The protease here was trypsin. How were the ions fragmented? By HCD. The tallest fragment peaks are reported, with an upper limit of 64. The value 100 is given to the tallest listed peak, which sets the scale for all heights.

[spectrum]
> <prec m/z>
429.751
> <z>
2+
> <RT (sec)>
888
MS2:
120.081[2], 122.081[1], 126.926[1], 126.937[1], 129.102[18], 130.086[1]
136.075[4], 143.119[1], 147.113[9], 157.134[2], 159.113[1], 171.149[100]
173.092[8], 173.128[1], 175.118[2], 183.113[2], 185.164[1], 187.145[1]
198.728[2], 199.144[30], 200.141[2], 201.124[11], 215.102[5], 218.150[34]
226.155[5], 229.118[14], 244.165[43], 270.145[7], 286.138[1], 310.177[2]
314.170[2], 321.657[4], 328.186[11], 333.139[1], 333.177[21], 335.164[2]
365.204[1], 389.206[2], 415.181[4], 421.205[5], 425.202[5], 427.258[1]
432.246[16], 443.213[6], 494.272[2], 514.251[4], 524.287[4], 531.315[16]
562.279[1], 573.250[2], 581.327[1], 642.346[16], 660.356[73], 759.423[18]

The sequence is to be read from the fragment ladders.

Precursor (2+) at m/z 429.751: neutral mass 857.487 Da.

From the C-terminus, the y series, with water plus one proton (19.018) as its origin:
y1 147.113: +128.095 = K
y2 218.150: +71.037 = A
y3 333.177: +115.027 = D
y4 432.246: +99.069 = V
y5 531.315: +99.069 = V
y6 660.356: +129.041 = E
y7 759.423: +99.067 = V
Last y ion to MH+: 99.07 = V

b ladder as read from the N-terminus, with a proton (1.007) as the base:
b2 199.144: +198.137 = possibly V + V
b3 328.186: +129.042 = E
b4 427.258: +99.072 = V

The matched peptide reads VVEVVDAK and has a calculated mass of 857.486 Da.

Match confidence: near certain, 99%
Fragment assignments: 129.102 y1-18 | 130.086 y1-17 | 147.113 y1 | 171.149 a2 | 199.144 b2 | 200.141 y2-18 | 201.124 y2-17 | 215.102 internal VD | 218.150 y2 | 229.118 internal VE | 286.138 internal VDA | 310.177 b3-18 | 314.170 internal VVD | 328.186 b3 | 333.177 y3 | 427.258 b4 | 432.246 y4 | 443.213 internal EVVD | 531.315 y5 | 642.346 y6-18 | 660.356 y6 | 759.423 y7